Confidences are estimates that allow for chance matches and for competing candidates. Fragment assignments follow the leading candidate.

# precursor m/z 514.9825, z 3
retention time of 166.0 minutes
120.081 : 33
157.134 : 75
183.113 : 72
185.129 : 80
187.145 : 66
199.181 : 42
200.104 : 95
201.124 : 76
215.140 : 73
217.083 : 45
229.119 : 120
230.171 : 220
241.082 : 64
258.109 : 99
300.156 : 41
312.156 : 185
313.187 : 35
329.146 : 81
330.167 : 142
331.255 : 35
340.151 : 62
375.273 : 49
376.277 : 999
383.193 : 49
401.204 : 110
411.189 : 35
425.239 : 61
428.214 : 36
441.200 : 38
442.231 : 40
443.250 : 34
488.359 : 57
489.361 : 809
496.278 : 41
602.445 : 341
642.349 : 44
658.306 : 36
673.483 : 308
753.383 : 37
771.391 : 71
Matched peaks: {"376.28": "y1 +K(+229.16)", "489.36": "y2 +L", "602.45": "y3 +L", "673.48": "y4 +A", "229.12": "b2 +LD", "330.17": "b3 +T", "443.25": "b4 +L", "642.35": "b6 +AQ", "771.39": "b7 +E", "312.16": "b3-H2O", "425.24": "b4-H2O", "496.28": "b5-H2O", "753.38": "b7-H2O", "201.12": "a2", "157.13": "internal LA-CO", "185.13": "internal LA", "187.15": "internal TL-CO", "200.10": "internal AQ", "215.14": "internal TL", "217.08": "internal DT", "258.11": "internal QE", "300.16": "internal EVA", "313.19": "internal LAQ", "329.15": "internal AQE", "401.20": "internal DTLA", "428.21": "internal AQEV", "442.23": "internal LAQE", "230.17": "tag ion"}
Proposed peptides:
* LDTLAQEVALLK(+229.16), confident, 99%
Modified residues: a TMT 6/10/11-plex tag on K12 | Molecular formula: C67[13C]4H124N15[15N]O21 | Mass error: +1.6 ppm | Bonds covered: 9 of 11 | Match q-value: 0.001 | Protein: Tetranectin (CLEC3B, P05452) | Protein positions: 51-62 | Taxon: Homo sapiens | Measured neutral mass: 1541.926 Da | Order taken from the database: L1-D2, A5-Q6

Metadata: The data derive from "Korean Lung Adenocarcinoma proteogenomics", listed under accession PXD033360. Species sampled: Homo sapiens. Conditions of this sample: material: lung tissue; clinical group: never-smoker lung adenocarcinoma without EGFR or ALK alteration; extract: tryptic peptides, high-pH reversed-phase fraction, global proteome; fraction: 11. Cleavage enzyme: trypsin. Run on Q Exactive, fragmented with HCD.